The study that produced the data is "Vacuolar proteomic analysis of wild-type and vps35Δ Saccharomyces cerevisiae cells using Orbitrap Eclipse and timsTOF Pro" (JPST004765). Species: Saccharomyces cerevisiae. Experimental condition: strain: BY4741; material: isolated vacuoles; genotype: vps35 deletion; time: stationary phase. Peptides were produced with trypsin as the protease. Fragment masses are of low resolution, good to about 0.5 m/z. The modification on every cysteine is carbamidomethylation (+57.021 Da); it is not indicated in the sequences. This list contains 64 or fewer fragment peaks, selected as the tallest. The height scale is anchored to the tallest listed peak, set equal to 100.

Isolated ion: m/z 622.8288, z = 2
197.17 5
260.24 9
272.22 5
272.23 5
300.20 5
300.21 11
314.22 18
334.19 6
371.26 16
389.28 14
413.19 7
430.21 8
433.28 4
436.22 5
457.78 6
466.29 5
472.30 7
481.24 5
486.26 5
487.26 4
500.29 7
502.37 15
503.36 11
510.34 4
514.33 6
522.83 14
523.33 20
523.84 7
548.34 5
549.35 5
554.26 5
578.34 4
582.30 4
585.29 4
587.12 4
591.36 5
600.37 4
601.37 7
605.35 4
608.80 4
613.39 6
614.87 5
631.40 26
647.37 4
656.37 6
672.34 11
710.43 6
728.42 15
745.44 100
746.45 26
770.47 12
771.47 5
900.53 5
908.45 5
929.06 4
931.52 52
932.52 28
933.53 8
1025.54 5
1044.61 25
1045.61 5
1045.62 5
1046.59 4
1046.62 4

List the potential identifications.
{"AELWNELELK": "99%"}

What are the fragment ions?
y2 260.24
b3 314.22
y3-H2O 371.26
y3 389.28
y7++ 466.29
a4 472.30
b4 500.29
y4 502.37
y8++ 522.83
y5-H2O 613.39
y5 631.40
y6-NH3 728.42
y6 745.44
y6 iso1 746.45
y7 931.52
y7 iso1 932.52
y8 1044.61
y8 iso1 1045.61

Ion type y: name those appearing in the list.
y2, y3, y4, y5, y6, y7 and y8.

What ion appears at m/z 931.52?
The ion at m/z 931.52 is y7, corresponding to the last 7 residues (WNELELK), charge 1+.

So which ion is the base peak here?
That's y6 at m/z 745.44, in other words the last 6 residues (NELELK), charge 1+.

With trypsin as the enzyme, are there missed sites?
Zero missed sites.